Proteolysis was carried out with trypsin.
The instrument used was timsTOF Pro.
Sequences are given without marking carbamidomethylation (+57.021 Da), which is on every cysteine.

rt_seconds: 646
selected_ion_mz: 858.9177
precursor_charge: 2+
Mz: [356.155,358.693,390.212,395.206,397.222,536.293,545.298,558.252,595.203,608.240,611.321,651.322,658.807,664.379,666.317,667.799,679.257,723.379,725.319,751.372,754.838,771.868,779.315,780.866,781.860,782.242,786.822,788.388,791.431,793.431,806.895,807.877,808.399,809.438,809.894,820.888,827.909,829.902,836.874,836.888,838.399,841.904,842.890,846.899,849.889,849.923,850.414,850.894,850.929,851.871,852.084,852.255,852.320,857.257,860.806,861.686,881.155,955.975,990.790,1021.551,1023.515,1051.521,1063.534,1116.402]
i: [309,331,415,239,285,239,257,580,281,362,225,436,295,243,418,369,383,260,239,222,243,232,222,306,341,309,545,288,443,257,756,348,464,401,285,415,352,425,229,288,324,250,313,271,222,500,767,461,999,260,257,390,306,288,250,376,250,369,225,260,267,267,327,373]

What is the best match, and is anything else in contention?
RIHEKEEEFENTR
Reliability: 98%
Other candidates: none close

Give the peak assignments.
y3 at 390.21; y5 at 666.32; y12²⁺ at 780.87; b4 at 536.29; b5 at 664.38; b6 at 793.43; b6²⁺ at 397.22; b8 at 1051.52; b12²⁺ at 771.87; a8 at 1023.52; precursor-H2O²⁺ at 849.92; precursor-NH3²⁺ at 850.41

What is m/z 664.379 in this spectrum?
m/z 664.379 = b5; the first 5 residues (RIHEK), charge 1+.